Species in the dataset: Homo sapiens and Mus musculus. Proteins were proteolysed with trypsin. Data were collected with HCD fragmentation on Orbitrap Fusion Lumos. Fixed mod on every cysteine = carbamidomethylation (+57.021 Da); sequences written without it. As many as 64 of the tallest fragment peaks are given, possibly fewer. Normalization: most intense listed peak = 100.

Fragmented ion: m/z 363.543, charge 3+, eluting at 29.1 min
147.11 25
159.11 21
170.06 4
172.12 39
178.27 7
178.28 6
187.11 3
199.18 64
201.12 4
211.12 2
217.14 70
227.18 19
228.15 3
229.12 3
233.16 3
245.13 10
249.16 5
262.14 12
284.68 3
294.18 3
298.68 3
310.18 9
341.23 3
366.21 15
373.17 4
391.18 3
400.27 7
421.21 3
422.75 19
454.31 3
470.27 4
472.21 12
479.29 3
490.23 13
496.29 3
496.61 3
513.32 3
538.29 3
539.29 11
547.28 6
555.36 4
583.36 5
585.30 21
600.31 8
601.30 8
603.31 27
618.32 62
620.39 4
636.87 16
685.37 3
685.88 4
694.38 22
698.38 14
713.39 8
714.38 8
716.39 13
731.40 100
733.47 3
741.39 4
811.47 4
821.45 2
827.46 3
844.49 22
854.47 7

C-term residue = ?
Residue: lysine (K).

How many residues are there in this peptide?
Residues: 9.

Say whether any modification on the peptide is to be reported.
None to report.

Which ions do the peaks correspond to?
y(6) 731.40, a(2) 217.14, internal-LL-CO 199.18, y(5) 618.32, y(1) 147.11, y(7) 844.49, y(7)²⁺ 422.75, internal-LL 227.18, y(6)²⁺ 366.21, y(2) 262.14, internal-ARED 472.21, b(2) 245.13, y(6)-H2O 713.39, y(6)-NH3 714.38, y(5)-NH3 601.30, y(5)-H2O 600.31, y(4) 547.28, internal-LARE 470.27, y(3)-H2O 373.17, y(7)-NH3 827.46, internal-LAR 341.23, y(8)²⁺ 479.29, internal-LLAR 454.31, y(3) 391.18, internal-AR 228.15

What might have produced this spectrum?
{"MLLLAREDK": 0.99}

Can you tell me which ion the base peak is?
The ion y(6) accounts for m/z 731.40: the last 6 residues (LAREDK), charge 1+.

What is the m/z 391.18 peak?
m/z 391.18 corresponds to y(3), i.e. the last 3 residues (EDK), charge 1+.